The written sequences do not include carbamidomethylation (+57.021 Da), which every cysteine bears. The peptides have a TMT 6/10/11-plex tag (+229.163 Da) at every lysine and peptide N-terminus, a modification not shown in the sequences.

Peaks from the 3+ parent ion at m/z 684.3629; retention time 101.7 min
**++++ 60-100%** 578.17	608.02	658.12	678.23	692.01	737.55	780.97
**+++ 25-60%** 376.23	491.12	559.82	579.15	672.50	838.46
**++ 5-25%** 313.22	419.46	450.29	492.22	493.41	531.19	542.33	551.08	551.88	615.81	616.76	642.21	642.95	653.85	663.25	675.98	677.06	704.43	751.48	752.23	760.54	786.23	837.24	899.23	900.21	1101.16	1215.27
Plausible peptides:
* AENLELSDLCVSDK 99%
Elemental formula: C81[13C]8H149N19[15N]2O31S
Precursor mass error: +0.5 ppm
Explained intensity: 59%
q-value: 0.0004
Source protein: EH domain-binding protein 1 (Ehbp1, Q69ZW3)
Protein positions: 701-714
Measured neutral mass: 2050.067 Da
Stretches of unproven order: A1-E5, S7-D8
Peaks accounted for:
737.55	b11^2
608.02	b9^2
780.97	b12^2
678.23	precursor-H2O^3
578.17	y3
376.23	y1
491.12	y2
579.15	y3 13C
838.46	b13^2
837.24	y5
450.29	b6^2
677.06	y4
899.23	b6
551.08	b8^2
542.33	b8-H2O^2
492.22	y2 13C
786.23	b5
900.21	b6 13C

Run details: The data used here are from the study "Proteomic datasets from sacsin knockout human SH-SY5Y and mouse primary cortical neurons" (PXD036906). Origin (species): Mus musculus. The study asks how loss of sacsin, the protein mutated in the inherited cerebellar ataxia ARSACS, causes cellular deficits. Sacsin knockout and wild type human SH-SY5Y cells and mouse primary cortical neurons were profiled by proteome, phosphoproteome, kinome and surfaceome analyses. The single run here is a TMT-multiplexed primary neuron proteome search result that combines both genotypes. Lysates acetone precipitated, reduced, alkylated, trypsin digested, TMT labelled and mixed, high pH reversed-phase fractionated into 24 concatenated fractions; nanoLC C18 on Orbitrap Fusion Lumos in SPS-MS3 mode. The protease here was trypsin. The fragmentation method was CID. Fragments were measured at unit resolution, so match them within 0.5 m/z.